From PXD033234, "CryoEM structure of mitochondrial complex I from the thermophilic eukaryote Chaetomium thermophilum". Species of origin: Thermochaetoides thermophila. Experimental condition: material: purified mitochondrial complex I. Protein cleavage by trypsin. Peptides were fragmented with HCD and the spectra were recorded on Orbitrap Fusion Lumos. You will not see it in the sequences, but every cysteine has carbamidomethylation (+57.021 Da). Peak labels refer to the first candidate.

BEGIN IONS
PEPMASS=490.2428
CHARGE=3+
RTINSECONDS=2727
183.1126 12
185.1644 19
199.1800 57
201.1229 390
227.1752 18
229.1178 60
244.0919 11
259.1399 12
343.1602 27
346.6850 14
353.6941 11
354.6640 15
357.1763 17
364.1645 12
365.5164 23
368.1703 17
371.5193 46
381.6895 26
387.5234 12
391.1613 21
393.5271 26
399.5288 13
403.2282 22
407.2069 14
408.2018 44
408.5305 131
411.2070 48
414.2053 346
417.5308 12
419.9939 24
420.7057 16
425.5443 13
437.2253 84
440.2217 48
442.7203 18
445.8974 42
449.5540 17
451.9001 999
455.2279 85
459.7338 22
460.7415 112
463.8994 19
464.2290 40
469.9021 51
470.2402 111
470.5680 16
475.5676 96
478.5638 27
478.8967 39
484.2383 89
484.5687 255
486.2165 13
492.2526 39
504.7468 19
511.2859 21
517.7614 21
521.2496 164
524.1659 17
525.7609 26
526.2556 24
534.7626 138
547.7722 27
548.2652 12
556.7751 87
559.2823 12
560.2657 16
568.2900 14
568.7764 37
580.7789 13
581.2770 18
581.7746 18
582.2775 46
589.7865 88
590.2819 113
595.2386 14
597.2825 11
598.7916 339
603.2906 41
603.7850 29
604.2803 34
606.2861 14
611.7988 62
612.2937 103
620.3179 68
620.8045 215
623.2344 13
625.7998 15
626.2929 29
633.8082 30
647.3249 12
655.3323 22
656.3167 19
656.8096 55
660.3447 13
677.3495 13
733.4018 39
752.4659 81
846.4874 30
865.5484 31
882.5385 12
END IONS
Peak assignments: 201.1229: a2+; 229.1178: b2+; 259.1399: y2-NH3+; 357.1763: b3+; 371.5193: y10+++; 407.2069: y3+; 414.2053: y11+++; 451.9001: y12+++; 464.2290: y4+; 484.2383: prec-H2O+++; 484.5687: prec-NH3+++; 521.2496: y5+; 524.1659: b4+; 547.7722: y10-H2O++; 548.2652: y10-NH3++; 556.7751: y10++; 595.2386: a5+; 603.2906: y6-NH3+; 611.7988: y11-H2O++; 612.2937: y11-NH3++; 620.3179: y6+; 620.8045: y11++; 623.2344: b5+; 677.3495: y12++; 733.4018: y7+; 846.4874: y8+
Top hit: DIQEVILVGGMTR, carrying a calcium ion in place of two protons (+37.947 Da) at an undetermined site
Confidence in the match: 0.90